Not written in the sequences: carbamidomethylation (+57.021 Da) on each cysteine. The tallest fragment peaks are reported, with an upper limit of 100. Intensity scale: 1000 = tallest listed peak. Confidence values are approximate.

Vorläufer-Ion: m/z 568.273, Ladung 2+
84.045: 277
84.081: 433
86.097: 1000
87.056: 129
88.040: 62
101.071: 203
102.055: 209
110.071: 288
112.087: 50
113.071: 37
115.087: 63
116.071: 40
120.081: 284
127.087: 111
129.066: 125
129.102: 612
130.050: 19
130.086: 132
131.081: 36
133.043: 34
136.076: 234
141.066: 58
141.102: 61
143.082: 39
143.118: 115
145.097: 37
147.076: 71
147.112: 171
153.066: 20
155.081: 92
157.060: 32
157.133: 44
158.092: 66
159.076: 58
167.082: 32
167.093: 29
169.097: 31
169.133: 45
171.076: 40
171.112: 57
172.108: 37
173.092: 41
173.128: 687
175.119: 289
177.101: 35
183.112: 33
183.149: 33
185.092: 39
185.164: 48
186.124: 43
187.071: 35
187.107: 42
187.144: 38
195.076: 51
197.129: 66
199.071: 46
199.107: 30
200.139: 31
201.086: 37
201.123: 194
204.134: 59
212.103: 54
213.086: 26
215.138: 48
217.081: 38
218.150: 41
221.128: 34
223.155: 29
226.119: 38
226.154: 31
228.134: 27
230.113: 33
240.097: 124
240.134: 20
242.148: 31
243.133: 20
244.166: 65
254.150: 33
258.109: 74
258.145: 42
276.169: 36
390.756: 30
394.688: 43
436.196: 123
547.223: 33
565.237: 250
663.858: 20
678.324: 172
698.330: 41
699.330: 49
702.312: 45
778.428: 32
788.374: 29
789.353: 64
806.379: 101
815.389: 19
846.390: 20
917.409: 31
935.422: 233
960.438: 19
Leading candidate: SIEQIETCR - 0.99
Source protein: Uncharacterized protein (PTTT1_LOCUS12005, A0A8J9S2W7); Measured neutral mass: 1134.531 Da; Residues the ladder does not order: S1-I2, T7-C8
Explained peaks:
  84.045 E-H2O immonium
  86.097 L/I immonium
  101.071 Q immonium
  102.055 E immonium
  112.087 R-NH3 immonium
  133.043 C(cam) immonium
  158.092 y1-NH3+
  173.128 a2+
  175.119 y1+
  183.112 b2-H2O+
  201.123 b2+
  394.688 y6-H2O++
  436.196 y3+
  547.223 y4-H2O+
  565.237 y4+
  678.324 y5+
  788.374 y6-H2O+
  789.353 y6-NH3+
  806.379 y6+
  917.409 y7-H2O+
  935.422 y7+

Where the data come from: Taxonomy: Phaeodactylum tricornutum. The sample: material: cells. Digestion of the proteins employed trypsin. Instrument for these spectra: Q Exactive Plus.